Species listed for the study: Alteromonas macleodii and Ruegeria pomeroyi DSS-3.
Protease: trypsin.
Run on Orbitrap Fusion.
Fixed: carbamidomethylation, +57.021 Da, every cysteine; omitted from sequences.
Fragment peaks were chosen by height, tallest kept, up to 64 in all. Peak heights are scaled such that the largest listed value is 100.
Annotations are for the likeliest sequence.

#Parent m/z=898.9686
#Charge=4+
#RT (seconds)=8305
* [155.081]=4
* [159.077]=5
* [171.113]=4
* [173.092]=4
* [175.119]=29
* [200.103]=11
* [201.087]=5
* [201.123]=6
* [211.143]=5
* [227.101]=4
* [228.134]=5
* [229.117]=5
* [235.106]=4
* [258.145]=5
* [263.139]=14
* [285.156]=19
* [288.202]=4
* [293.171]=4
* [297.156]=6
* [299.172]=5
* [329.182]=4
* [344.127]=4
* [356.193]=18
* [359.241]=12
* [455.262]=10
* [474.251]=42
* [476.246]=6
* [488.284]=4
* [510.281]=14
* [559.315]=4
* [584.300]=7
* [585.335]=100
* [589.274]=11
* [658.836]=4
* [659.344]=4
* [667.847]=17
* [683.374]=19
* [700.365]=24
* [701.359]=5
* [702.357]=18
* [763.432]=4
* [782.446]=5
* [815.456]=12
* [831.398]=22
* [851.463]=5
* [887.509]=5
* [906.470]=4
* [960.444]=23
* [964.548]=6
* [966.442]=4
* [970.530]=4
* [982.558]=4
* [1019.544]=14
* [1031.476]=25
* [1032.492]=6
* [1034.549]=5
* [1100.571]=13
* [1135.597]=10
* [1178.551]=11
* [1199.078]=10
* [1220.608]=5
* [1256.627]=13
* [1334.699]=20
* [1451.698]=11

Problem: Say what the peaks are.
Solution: 585.34 y5, 175.12 y1, 1031.48 y9, 700.37 y6, 960.44 y8, 831.40 y7, 683.37 b7, 285.16 b3, 356.19 b4, 1256.63 y22^2, 359.24 y3, 200.10 int(QA), 1178.55 y10, 455.26 b5, 1199.08 y21-H2O^2, 584.30 b6, 201.12 int(SI), 964.55 b10-H2O, 229.12 int(VE), 299.17 int(VQA), 851.46 b9-H2O, 228.13 int(VQ), 782.45 b8, 201.09 int(AE), 982.56 b10, 344.13 int(MDP), 171.11 int(AV), 288.20 y2, 227.10 int(PE), 488.28 y4, 293.17 y5^2, 173.09 int(AE-CO)

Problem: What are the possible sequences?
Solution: GVQAVEVVSIVPPERPETVLLSDFAEMDPEAIR, firm, 99%

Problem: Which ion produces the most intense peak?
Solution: At m/z 585.335 the ion is y5, which denotes the last 5 residues (PEAIR), charge 1+.